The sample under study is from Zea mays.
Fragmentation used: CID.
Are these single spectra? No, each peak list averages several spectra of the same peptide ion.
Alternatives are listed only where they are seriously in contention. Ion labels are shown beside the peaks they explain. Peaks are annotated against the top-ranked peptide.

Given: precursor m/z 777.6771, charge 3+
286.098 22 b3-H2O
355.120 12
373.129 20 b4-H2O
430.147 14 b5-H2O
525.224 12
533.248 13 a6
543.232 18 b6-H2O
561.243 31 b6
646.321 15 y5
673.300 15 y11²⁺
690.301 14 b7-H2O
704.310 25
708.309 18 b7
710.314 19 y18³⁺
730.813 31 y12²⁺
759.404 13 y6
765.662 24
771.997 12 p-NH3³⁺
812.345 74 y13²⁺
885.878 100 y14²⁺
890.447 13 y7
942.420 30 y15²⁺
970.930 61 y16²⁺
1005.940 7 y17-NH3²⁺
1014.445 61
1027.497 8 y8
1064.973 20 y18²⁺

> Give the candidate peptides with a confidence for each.
- DSTSGLFYDC[+57.0215]SAHMLWVGER	99%